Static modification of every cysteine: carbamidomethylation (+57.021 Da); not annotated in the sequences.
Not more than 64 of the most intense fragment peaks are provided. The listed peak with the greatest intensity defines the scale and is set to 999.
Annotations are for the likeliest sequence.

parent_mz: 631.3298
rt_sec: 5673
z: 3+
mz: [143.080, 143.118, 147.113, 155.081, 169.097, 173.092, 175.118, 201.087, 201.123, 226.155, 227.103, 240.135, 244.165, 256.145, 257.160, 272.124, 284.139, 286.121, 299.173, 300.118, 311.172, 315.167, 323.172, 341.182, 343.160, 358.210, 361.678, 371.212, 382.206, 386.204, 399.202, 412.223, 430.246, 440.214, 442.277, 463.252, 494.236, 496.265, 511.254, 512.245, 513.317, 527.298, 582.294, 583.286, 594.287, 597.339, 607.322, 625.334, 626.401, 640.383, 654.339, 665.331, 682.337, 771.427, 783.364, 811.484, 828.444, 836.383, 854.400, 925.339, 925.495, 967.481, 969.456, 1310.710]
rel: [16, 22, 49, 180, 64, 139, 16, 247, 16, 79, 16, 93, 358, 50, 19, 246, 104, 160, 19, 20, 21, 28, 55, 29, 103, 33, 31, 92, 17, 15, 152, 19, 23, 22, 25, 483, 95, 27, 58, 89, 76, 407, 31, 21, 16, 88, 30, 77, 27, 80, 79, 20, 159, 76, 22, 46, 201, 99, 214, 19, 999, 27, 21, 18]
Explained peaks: y1 (147.113); y2 (244.165); y3 (430.246); y4 (527.298); y5 (640.383); y6 (771.427); y7 (828.444); y8 (925.495); y8++ (463.252); b2 (201.087); b3 (272.124); b4 (343.160); b5 (440.214); b6 (511.254); b7 (582.294); b11 (854.400); b12 (967.481); y2-H2O (226.155); b8-H2O (665.331); b11-H2O (836.383); a2 (173.092); a4 (315.167); internal AA (143.080); internal PG (155.081); internal AP (169.097); internal AAP (240.135); internal PW-CO (256.145); internal PW (284.139); internal PGM (286.121); internal AAPA (311.172); internal PAAT (341.182); internal PGMLPW (682.337)
Top candidate: AEAAPAATGGGIPGMLPWPK
Estimated probability: 0.99
Lower-ranked matches: none
Modifications: none
Molecular formula: C86H134N22O24S
Calculated mass: 1890.9662 Da
Mass error: +0.7 ppm
Protein: Dihydrolipoyllysine-residue acetyltransferase component of pyruvate dehydrogenase complex (aceF, P06959)
Neutral mass: 1890.968 Da
Residues the ladder does not order: A1-E2, T8-G11

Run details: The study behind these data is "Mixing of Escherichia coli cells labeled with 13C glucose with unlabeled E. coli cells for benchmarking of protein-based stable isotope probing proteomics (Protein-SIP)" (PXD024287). Sample from Escherichia coli. Benchmark for protein-based stable isotope probing (Protein-SIP) algorithms. Escherichia coli was grown to near-complete labeling on M9 glucose in which 1% or 10% of the glucose was single-carbon (13C2) or fully labeled (13C1-6) 13C glucose, in triplicate cultures. Labeled cells were then mixed with unlabeled cells at fixed ratios (50% to 99% unlabeled) to test quantification of partial labeling. The sample: strain: K-12; material: cell pellet; medium: M9 minimal medium with glucose. Peptides were generated by digestion with trypsin. Instrument: Q Exactive Plus (fragmentation by HCD).